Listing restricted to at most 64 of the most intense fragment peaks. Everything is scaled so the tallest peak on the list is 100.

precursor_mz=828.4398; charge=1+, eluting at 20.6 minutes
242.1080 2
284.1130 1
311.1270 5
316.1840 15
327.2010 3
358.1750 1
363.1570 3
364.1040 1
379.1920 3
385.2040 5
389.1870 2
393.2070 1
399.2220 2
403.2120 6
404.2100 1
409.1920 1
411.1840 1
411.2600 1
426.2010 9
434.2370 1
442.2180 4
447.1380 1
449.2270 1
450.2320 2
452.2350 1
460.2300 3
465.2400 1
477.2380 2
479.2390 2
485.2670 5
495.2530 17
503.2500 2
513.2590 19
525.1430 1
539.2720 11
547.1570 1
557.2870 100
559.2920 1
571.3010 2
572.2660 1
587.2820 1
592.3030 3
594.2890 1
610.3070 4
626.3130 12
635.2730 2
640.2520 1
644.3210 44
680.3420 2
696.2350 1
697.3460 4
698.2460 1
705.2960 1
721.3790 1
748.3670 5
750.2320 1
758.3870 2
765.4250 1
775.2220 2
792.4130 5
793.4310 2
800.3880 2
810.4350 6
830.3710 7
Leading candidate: IASPGSPSL, high, 99%
PTMs: none; Monoisotopic mass: 827.4389 Da; Intensity explained: 74%; Taxon: Homo sapiens; Observed mass: 827.433 Da
Assignments:
557.2870 → y6
644.3210 → y7
513.2590 → b6
495.2530 → b6-H2O
316.1840 → y3
626.3130 → y7-H2O
539.2720 → y6-H2O
810.4350 → p-H2O
403.2120 → y4
485.2670 → a6
385.2040 → y4-H2O
610.3070 → b7
697.3460 → b8
442.2180 → y5-H2O
460.2300 → y5
592.3030 → b7-H2O
242.1080 → int SPG
404.2100 → y4+i

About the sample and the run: The biological material was derived from Homo sapiens. Digestion enzyme: none used. The instrument was Bruker Daltonics timsTOF series.